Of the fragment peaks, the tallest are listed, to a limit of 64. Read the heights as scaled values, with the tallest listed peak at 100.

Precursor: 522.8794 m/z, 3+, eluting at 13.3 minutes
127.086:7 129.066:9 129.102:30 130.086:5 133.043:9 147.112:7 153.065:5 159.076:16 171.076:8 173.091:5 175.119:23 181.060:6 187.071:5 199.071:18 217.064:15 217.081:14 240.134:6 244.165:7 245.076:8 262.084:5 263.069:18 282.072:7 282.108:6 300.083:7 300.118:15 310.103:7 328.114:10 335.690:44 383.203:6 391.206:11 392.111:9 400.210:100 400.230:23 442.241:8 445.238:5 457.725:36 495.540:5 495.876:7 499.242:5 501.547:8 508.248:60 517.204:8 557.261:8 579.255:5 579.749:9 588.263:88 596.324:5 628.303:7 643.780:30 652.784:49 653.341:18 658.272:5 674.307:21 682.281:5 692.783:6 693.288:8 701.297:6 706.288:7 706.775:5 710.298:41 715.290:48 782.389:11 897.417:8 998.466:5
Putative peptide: M(+15.99)DEC(+57.02)TDEGGRPQR
Confidence in the match: very strong, 99%
Calculated mass: 1565.6199 Da | Bond coverage: 9 of 12 | Species: Homo sapiens | Precursor neutral mass: 1565.616 Da | Residues the ladder does not order: G8-R10, P11-Q12
Labelled peaks: [(400.210, "y7^2"), (588.263, "y10^2"), (508.248, "y9^2"), (652.784, "y11^2"), (335.690, "y6^2"), (710.298, "y12^2"), (457.725, "y8^2"), (643.780, "y11-H2O^2"), (175.119, "y1"), (400.230, "y3"), (653.341, "y6-NH3"), (199.071, "b2-CH4SO"), (263.069, "b2"), (159.076, "EG-CO internal"), (217.081, "TD internal"), (782.389, "y7-NH3"), (391.206, "y7-H2O^2"), (328.114, "b3-CH4SO"), (133.043, "immonium C(cam)"), (392.111, "b3"), (579.749, "y10-NH3^2"), (501.547, "parent-CH4SO^3"), (897.417, "y8-NH3"), (517.204, "parent-NH3^3"), (245.076, "DE internal"), (701.297, "y12-H2O^2"), (383.203, "y3-NH3"), (596.324, "y5-NH3"), (998.466, "y9-NH3"), (499.242, "y9-H2O^2"), (187.071, "EG internal"), (579.255, "y10-H2O^2"), (262.084, "C(+57.02)T internal")]

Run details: The sample analysed here came from Homo sapiens. The sample: clinical group: histologically normal; time: adult; material: prostate; extract: basic reversed-phase peptide fractionation; method: basic reversed-phase fractionation, LTQ Orbitrap Elite; fraction: 07. Dissociation method: HCD.